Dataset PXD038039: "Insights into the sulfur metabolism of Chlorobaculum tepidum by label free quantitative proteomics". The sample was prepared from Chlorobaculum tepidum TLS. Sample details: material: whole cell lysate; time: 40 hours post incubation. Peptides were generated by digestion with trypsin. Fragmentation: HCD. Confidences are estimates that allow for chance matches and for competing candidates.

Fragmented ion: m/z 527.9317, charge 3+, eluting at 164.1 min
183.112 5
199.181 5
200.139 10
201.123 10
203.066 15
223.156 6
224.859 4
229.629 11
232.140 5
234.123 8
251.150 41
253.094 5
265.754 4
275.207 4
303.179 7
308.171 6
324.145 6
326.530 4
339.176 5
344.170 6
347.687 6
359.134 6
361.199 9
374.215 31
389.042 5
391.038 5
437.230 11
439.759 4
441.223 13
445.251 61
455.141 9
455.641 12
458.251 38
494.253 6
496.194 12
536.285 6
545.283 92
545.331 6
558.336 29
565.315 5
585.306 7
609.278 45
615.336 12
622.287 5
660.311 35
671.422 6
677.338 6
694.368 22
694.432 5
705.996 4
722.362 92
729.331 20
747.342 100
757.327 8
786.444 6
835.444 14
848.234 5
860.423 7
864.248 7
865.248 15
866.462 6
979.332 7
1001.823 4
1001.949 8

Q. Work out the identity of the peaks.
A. 183.112 internal-LS-18; 201.123 internal-LS; 203.066 internal-SD; 223.156 a2; 229.629 y3^2; 251.150 b2; 324.145 internal-HW; 344.170 y2-17; 359.134 internal-WGD; 361.199 y2; 437.230 b3; 441.223 y3-17; 458.251 y3; 494.253 b4; 496.194 internal-HWGD; 545.283 y4; 609.278 b5; 660.311 y5; 694.368 a6; 722.362 b6; 729.331 y6-18; 747.342 y6; 835.444 b7; 860.423 y7

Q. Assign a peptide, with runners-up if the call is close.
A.
1. LHWGDLLSDSPWR (confident, 99%)

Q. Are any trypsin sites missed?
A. None were missed.

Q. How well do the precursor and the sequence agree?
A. Calculation gives m/z 527.9318, hence an error of -0.2 ppm.